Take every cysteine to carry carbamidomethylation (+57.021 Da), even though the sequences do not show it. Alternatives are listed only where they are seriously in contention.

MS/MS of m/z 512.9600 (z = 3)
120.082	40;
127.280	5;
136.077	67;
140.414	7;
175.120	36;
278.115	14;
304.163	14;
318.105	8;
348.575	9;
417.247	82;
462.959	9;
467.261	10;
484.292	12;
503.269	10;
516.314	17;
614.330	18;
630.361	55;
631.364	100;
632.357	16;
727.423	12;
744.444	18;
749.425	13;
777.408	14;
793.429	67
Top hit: KLQNFLYNVLER
Est. probability: 99%
Chemical formula: C71H113N19O19
Explained intensity: 86%
Bond coverage: 8 of 11
Protein match: Potassium voltage-gated channel subfamily KQT member 2 (KCNQ2, O43526)
Location: 76-87
Precursor neutral mass: 1535.858 Da
Assigned peaks:
120.082  Imm-F
136.077  Imm-Y
175.120  y1
278.115  int. YN
304.163  y2
417.247  y3
467.261  b4-NH3
484.292  b4
516.314  y4
614.330  b5-NH3
630.361  y5
631.364  b5
727.423  b6-NH3
744.444  b6
793.429  y6

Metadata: Species of origin: Homo sapiens. Peptides were generated by digestion with trypsin. For these spectra the fragmentation method was HCD.